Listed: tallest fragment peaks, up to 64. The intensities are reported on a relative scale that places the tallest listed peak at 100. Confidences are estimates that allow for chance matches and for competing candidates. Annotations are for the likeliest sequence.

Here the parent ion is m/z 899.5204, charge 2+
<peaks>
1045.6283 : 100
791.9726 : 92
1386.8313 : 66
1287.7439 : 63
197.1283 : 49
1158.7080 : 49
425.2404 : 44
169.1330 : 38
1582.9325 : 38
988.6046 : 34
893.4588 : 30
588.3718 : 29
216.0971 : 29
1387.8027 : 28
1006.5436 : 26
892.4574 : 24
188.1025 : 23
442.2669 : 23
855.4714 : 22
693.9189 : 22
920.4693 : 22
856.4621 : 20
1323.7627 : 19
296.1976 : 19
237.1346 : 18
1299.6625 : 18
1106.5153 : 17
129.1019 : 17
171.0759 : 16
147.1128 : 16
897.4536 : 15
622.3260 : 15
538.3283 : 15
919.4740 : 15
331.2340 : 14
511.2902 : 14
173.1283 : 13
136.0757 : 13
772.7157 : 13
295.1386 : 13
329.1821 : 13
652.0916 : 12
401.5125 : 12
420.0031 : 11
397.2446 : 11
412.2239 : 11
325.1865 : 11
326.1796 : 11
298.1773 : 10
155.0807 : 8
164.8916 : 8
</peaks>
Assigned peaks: 147.1128 (y1 +K) | 331.2340 (y3 +AI) | 588.3718 (y5 +KE) | 988.6046 (y9) | 1045.6283 (y10 +G) | 1158.7080 (y11 +L) | 1287.7439 (y12 +E) | 1386.8313 (y13 +V) | 693.9189 (y13++) | 1582.9325 (y15 +PV) | 791.9726 (y15++) | 216.0971 (b2 +NT) | 412.2239 (b4 +PV) | 511.2902 (b5 +V) | 897.4536 (b9) | 129.1019 (y1-H2O) | 442.2669 (y4-H2O) | 295.1386 (b3-H2O) | 622.3260 (b6-H2O) | 188.1025 (a2) | 169.1330 (int. PV-CO) | 197.1283 (int. PV) | 296.1976 (int. PVV) | 298.1773 (int. TPV) | 329.1821 (int. KEA) | 397.2446 (int. TPVV) | 425.2404 (int. PVVE)
Candidate: NTPVVELGSTVIKEAIK (secure)
Molecular formula: C80H140N20O26; Matched intensity: 68%; Bond coverage: 10 of 16; From protein: Acetyl-CoA acetyltransferase (HMP0721_1667, E6MHW2); Location: 29-45; Species: Pseudoramibacter alactolyticus; Neutral mass: 1797.026 Da; Order not fixed by the main ion series: N1-T2, P3-V4, T10-I12, K13-E14, A15-I16

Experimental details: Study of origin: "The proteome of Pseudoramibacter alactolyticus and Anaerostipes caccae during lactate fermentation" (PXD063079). Species in the dataset: Anaerostipes caccae and Pseudoramibacter alactolyticus. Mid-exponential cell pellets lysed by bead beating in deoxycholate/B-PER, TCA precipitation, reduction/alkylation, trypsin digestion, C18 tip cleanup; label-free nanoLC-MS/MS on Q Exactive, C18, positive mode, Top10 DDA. Experimental condition: material: cells; time: mid-exponential phase. Proteolytic enzyme: trypsin. Instrument: Q Exactive, HCD.